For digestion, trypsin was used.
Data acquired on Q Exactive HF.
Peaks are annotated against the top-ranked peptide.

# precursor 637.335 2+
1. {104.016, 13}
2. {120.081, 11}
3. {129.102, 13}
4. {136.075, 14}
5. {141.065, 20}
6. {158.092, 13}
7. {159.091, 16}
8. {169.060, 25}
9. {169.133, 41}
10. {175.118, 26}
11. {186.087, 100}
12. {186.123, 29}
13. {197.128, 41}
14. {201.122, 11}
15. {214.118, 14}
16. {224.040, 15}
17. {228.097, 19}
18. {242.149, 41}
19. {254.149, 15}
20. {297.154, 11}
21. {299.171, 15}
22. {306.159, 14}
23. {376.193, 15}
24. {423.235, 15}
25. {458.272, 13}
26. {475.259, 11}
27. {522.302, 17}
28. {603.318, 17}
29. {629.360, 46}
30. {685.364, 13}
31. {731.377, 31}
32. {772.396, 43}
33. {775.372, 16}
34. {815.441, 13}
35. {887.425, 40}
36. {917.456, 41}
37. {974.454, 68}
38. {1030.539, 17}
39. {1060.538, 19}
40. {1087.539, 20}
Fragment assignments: 175.118 y1+; 458.272 y4+; 775.372 y7+; 1060.538 y10+; 214.118 b2+; 158.092 y1-NH3+; 297.154 b3-H2O+; 186.123 a2+
Shortlist:
1) NVTALAMDSVPR, 0.90
Modified residues: none
Monoisotopic mass: 1272.6496 Da
Backbone bonds with an ion: 4 of 11
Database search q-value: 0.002
Residues whose order the peaks leave open: N1-V2, T3-L5, A6-D8, S9-P11
Another precursor seems to contribute: ANISDSYVTFR, charge 2, m/z 636.82; its peaks: 186.087 b2+; 299.171 b3+; 423.235 y3+; 522.302 y4+; 685.364 y5+; 772.396 y6+; 887.425 y7+; 974.454 y8+; 1087.539 y9+